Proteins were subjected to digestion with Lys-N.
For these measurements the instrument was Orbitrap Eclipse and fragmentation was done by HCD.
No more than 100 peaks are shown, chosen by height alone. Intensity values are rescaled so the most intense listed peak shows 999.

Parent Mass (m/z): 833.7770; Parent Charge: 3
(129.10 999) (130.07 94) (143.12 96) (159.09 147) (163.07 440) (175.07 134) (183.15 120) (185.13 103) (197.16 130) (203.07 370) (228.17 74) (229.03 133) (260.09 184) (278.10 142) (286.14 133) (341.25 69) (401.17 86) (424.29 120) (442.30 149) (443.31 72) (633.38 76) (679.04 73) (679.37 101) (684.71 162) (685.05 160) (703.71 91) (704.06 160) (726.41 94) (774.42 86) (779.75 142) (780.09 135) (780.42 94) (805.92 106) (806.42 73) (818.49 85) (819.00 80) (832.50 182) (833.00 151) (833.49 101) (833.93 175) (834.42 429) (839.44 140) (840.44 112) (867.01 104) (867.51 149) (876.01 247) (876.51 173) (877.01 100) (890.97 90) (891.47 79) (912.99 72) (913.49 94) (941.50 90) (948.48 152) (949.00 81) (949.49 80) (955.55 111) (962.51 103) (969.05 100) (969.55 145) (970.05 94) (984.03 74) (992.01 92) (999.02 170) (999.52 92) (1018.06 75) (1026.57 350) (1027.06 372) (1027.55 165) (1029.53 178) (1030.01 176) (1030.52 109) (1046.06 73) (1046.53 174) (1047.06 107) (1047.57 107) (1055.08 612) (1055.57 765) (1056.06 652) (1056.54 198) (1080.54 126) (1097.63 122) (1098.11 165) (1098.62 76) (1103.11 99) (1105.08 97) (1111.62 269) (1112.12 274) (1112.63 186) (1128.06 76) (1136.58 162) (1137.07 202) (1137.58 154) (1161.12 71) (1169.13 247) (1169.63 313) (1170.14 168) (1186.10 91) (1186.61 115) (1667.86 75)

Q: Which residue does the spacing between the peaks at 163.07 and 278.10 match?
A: gap=115.03; residue=aspartate (D); residue mass=115.03

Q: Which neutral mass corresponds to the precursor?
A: First m/z − 1.00728, then × 3: 2498.309 Da.

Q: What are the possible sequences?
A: KVLTPTQVKNRPTSISWDGLDSG
Chance of being right: 99%

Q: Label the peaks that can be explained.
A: 159.09 is immonium W | 163.07 is y2+ | 228.17 is b2+ | 260.09 is y3-H2O+ | 278.10 is y3+ | 286.14 is internal-PTS | 341.25 is b3+ | 401.17 is internal-DGLD | 424.29 is b4-H2O+ | 442.30 is b4+ | 443.31 is b4+ isotope | 633.38 is b11++ | 867.01 is b16-H2O++ | 867.51 is b8+ | 876.01 is b16++ | 876.51 is b16++ isotope | 877.01 is b16++ 2nd isotope | 969.05 is b17++ | 969.55 is b17++ isotope | 970.05 is b17++ 2nd isotope | 1018.06 is b18-NH3++ | 1026.57 is b18++ | 1029.53 is y19++ | 1046.06 is b19-H2O++ | 1055.08 is b19++ | 1103.11 is b20-NH3++ | 1111.62 is b20++ | 1112.12 is b20++ isotope | 1112.63 is b20++ 2nd isotope | 1128.06 is y21-NH3++ | 1136.58 is y21++ | 1169.13 is b21++ | 1169.63 is b21++ isotope | 1170.14 is b21++ 2nd isotope | 1186.10 is y22++ | 1186.61 is y22++ isotope

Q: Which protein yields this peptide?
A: Phosphatidylethanolamine-binding protein 1 (PEBP1, P30086), residues 39 to 61.

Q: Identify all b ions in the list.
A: b2, b3, b4, b8, b11, b16, b17, b18, b19, b20 and b21.

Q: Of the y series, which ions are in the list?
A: y2, y3, y19, y21 and y22.